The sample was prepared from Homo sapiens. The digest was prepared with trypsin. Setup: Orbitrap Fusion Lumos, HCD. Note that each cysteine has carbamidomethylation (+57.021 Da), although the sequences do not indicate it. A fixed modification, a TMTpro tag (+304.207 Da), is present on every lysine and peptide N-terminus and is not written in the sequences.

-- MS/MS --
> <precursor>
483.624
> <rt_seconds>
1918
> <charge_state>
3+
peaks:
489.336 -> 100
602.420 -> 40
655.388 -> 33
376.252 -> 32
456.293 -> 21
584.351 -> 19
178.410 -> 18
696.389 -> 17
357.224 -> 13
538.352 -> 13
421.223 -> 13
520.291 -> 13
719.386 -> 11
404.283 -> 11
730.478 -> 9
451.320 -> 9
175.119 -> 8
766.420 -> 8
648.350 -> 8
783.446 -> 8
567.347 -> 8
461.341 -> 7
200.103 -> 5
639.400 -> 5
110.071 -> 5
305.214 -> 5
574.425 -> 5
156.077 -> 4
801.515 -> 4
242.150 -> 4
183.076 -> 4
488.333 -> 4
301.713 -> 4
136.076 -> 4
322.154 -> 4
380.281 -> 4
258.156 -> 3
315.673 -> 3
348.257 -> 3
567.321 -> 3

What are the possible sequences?
1) ALLQAQVVM(+15.99)R, 99%

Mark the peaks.
y1 = 175.12; int(QA) = 200.10; int(LQ) = 242.15; y2-64 = 258.16; cleaved tag = 305.21; y2 = 322.15; a1 = 348.26; y3-64 = 357.22; b1 = 376.25; y3 = 421.22; y4-64 = 456.29; a2 = 461.34; b2 = 489.34; y4 = 520.29; a3 = 574.43; y5-64 = 584.35; b3 = 602.42; y5 = 648.35; y6-64 = 655.39; y6 = 719.39; b4 = 730.48; y7-64 = 783.45; b5 = 801.52

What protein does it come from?
Cleavage stimulation factor subunit 2 (CSTF2, P33240), residues 171 to 180; number of other genes with the same peptide: 1.